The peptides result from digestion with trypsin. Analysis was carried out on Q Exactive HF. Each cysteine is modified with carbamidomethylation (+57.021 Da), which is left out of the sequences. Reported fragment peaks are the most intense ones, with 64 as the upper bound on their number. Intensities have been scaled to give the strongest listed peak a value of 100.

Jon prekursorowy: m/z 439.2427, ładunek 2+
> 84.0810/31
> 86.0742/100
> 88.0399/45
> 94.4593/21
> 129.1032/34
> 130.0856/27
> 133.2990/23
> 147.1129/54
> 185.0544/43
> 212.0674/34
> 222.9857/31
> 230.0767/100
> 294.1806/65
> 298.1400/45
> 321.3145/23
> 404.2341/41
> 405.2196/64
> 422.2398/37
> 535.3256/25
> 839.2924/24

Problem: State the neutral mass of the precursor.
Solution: It is 876.471 Da, since (m/z − 1.00728) × 2 gives that value.

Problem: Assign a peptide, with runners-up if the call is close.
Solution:
  DNLIQFK | very strong, 99%

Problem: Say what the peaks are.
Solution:
84.0810 Imm-K-NH3
88.0399 a1
129.1032 y1-H2O
130.0856 y1-NH3
147.1129 y1
212.0674 b2-H2O
230.0767 b2
294.1806 y2
422.2398 y3
535.3256 y4

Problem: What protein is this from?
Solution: Polysaccharide pyruvyl transferase domain-containing protein (SP_0355, A0A0H2UNJ0, Streptococcus pneumoniae), residues 86 to 92.

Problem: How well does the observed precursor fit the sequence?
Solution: The error is +0.4 ppm, given a calculated m/z of 439.2425.